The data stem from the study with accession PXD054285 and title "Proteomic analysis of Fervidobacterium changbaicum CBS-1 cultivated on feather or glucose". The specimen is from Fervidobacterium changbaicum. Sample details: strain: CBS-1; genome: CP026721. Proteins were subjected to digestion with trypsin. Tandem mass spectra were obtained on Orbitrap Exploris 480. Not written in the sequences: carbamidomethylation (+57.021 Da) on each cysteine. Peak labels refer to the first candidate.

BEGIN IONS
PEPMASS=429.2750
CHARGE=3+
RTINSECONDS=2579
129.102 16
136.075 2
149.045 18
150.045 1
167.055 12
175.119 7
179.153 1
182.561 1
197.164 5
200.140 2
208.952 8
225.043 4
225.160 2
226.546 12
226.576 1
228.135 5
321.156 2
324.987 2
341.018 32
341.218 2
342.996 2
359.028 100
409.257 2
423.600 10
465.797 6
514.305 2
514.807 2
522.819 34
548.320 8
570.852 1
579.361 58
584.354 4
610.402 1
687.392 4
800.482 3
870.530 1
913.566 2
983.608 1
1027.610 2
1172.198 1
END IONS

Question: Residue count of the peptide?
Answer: Peptide length = 10 residues.

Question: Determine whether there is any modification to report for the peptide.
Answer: No, nothing to report.

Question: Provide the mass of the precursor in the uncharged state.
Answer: 1284.803 Da, where the mass equals 3 times (m/z − 1.00728).

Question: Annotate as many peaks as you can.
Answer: {"y1 +R": 175.119, "y4 +PIY": 548.320, "y6^2 +LR": 409.257, "y7^2 +L": 465.797, "y8^2 +N": 522.819, "y9^2 +L": 579.361, "y2-NH3": 321.156, "y5-NH3": 687.392, "y6-NH3": 800.482, "y7-NH3": 913.566, "y8-NH3": 1027.610, "y8-NH3^2": 514.305, "y9-NH3^2": 570.852, "b2-NH3": 225.160, "p-NH3^3": 423.600, "LNL internal": 341.218, "immonium Y": 136.075, "y8-NH3^2 isotope": 514.807}

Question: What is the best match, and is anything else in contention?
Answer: KLNLLRPIYR
Certainty: 99%

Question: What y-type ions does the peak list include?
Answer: y1, y4, y6, y7, y8 and y9.

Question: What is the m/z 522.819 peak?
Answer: The peak at m/z 522.819 belongs to y8^2, i.e. the last 8 residues (NLLRPIYR), charge 2+.

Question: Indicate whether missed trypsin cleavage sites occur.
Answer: The peptide has 1, after K1.